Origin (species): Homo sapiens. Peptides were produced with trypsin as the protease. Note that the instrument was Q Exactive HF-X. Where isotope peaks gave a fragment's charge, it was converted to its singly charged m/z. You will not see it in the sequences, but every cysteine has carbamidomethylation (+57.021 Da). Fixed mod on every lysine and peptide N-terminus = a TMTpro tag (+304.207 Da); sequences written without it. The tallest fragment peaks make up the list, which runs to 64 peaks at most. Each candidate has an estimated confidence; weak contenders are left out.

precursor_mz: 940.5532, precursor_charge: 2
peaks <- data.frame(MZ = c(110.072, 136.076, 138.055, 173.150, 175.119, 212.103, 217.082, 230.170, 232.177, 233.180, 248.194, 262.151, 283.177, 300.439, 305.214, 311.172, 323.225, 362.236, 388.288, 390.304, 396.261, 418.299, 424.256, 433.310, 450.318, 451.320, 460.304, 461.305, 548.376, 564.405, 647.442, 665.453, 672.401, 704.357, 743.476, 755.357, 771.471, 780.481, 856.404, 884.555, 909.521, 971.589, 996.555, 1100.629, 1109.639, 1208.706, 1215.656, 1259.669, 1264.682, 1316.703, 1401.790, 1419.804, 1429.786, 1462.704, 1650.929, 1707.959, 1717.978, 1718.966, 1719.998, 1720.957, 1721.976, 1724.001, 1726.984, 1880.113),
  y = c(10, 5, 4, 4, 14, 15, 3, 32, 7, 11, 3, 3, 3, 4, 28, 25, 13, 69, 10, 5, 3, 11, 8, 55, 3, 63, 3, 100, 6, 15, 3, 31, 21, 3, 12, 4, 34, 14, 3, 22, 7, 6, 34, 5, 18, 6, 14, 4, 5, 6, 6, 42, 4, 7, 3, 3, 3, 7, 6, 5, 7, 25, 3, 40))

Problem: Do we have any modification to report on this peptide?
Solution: No, there is none to report.

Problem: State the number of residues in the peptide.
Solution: It has 12 residues.

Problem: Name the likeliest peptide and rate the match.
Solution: GVPNVISEDTLK, probability 99%

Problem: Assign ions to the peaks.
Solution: 451.32 = y1, 564.41 = y2, 665.45 = y3, 780.48 = y4, 909.52 = y5, 996.56 = y6, 1109.64 = y7, 1208.71 = y8, 1419.80 = y10, 362.24 = b1, 461.31 = b2, 672.40 = b4, 771.47 = b5, 884.56 = b6, 971.59 = b7, 1100.63 = b8, 1215.66 = b9, 1316.70 = b10, 1429.79 = b11, 647.44 = y3-H2O, 1401.79 = y10-H2O, 433.31 = a2, 743.48 = a5, 1880.11 = precursor, 212.10 = internal PN, 217.08 = internal SE, 311.17 = internal VPN, 424.26 = internal PNVI, 305.21 = cleaved tag

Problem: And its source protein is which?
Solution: FHF complex subunit HOOK interacting protein 2A (FHIP2A, Q5W0V3), residues 184 to 195.

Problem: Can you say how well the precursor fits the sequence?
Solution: The theoretical m/z is 940.5529, which gives an error of +0.4 ppm.

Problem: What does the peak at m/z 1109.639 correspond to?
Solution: Identity of m/z 1109.639: y7 - the last 7 residues (ISEDTLK), charge 1+.